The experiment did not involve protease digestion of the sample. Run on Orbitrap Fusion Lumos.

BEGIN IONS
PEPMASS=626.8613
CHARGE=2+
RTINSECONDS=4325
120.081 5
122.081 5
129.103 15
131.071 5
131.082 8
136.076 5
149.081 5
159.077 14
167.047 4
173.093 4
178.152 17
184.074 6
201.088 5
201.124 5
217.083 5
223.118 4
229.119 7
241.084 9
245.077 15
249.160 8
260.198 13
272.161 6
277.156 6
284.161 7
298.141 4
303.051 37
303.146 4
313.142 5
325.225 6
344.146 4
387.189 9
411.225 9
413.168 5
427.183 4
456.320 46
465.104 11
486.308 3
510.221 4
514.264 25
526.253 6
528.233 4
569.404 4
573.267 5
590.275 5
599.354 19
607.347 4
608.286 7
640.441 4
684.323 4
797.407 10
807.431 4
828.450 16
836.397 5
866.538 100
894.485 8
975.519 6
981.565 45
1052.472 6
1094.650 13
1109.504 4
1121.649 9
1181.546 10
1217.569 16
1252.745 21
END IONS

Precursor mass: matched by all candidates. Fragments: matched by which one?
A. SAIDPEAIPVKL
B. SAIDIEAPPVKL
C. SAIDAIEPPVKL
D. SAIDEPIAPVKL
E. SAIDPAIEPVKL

It's A: SAIDPEAIPVKL. Count of matched b and y ions: 12 for A, 9 for B, 9 for C, 10 for D and 9 for E.

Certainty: very high, 99%
Labelled peaks: 131.082 [a2+], 159.077 [b2+], 173.093 [internal-EA-CO], 201.088 [internal-EA], 201.124 [internal-ID-CO], 229.119 [internal-ID], 260.198 [y2+], 272.161 [b3+], 298.141 [internal-PEA], 325.225 [internal-PVK], 387.189 [b4+], 411.225 [internal-PEAI], 413.168 [internal-DPEA], 456.320 [y4+], 569.404 [y5+], 607.347 [internal-PEAIPV], 640.441 [y6+], 684.323 [b7+], 797.407 [b8+], 866.538 [y8+], 975.519 [b10-H2O+], 981.565 [y9+], 1094.650 [y10+]